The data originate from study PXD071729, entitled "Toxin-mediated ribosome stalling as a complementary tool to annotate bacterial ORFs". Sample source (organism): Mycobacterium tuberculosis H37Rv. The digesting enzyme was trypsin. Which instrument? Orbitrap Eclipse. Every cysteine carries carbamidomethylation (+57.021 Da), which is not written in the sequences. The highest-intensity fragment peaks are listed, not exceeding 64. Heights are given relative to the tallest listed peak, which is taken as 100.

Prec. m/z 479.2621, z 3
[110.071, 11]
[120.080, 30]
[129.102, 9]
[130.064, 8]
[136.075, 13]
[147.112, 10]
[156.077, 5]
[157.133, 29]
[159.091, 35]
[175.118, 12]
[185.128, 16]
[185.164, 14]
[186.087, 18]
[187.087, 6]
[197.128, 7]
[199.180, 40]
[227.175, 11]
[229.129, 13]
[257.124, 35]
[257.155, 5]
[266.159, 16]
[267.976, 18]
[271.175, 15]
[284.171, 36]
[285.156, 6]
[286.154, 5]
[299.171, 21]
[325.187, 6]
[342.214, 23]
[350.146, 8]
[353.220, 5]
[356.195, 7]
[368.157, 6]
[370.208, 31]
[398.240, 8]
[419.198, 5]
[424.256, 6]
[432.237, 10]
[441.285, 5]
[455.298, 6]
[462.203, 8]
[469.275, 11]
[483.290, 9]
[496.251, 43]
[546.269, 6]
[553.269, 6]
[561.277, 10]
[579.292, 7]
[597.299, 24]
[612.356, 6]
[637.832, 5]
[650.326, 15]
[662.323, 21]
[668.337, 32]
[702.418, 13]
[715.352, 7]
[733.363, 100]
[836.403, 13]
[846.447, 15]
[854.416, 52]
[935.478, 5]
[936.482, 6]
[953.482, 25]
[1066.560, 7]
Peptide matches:
1) IAGGAIVWATPDHK	99%
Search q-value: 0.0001
From protein: Protein RecA (recA, P9WHJ3)
Stretches of unproven order: I1-A2, P11-D12
Assignments: 147.112 is y1, 284.171 is y2, 496.251 is y4, 597.299 is y5, 668.337 is y6, 854.416 is y7, 953.482 is y8, 1066.560 is y9, 185.128 is b2, 299.171 is b4, 370.208 is b5, 483.290 is b6, 129.102 is y1-H2O, 266.159 is y2-H2O, 579.292 is y5-H2O, 650.326 is y6-H2O, 836.403 is y7-H2O, 419.198 is y7-NH3++, 935.478 is y8-H2O, 157.133 is a2, 271.175 is a4, 342.214 is a5, 455.298 is a6, 186.087 is int. AGG, 257.124 is int. AGGA, 286.154 is int. VW, 350.146 is int. PDH, 110.071 is Imm-H, 159.091 is Imm-W, 936.482 is y8-H2O isotope